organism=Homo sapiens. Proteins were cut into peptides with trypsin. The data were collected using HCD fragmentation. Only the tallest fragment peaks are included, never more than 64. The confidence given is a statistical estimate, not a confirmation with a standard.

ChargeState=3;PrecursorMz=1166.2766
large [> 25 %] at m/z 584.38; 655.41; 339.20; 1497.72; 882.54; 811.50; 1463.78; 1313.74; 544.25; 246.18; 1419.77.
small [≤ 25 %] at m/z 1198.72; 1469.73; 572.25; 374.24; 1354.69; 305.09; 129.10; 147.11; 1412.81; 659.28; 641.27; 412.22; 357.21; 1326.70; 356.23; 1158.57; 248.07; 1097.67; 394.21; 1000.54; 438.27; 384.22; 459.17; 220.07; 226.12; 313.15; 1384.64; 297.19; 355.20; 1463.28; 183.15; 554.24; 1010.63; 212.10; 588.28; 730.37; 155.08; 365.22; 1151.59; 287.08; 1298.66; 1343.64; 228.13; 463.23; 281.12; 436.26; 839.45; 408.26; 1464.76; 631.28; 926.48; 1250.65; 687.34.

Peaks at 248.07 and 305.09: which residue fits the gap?
Peak-to-peak difference 57.02; matches glycine (G), residue mass 57.02.

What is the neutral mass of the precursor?
3495.808 Da, found by subtracting 1.00728 from the m/z and multiplying the difference by 3.

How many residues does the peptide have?
34 residues.

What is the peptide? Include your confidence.
C[+57.0215]SGPGLSPGMVRANLPQSFQVDTSKAGVAPLQVK, 99%

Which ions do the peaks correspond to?
mz,ion
147.11,y1 +K
246.18,y2 +V
374.24,y3 +Q
584.38,y5 +PL
655.41,y6 +A
811.50,y8 +GV
882.54,y9 +A
1010.63,y10 +K
1097.67,y11 +S
1198.72,y12 +T
1313.74,y13 +D
1412.81,y14 +V
1000.54,y19 2+
1419.77,y27 2+
1463.28,y28 2+ +S
248.07,b2 +C[+57.0215]S
305.09,b3 +G
459.17,b5 +PG
572.25,b6 +L
659.28,b7 +S
1384.64,b14
1497.72,b15 +L
129.10,y1-H2O
356.23,y3-H2O
357.21,y3-NH3
287.08,b3-H2O
554.24,b6-H2O
641.27,b7-H2O
220.07,a2
544.25,a6
631.28,a7
1469.73,a15
155.08,GP internal
212.10,GPG internal
226.12,PQ internal
228.13,NL internal
313.15,PQS internal
339.20,LPQ internal
355.20,PGLS internal
438.27,PLQV internal
588.28,PQSFQ internal
687.34,PQSFQV internal
1463.78,y28 2+ M+1

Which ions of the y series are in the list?
y1, y2, y3, y5, y6, y8, y9, y10, y11, y12, y13, y14, y19, y27 and y28.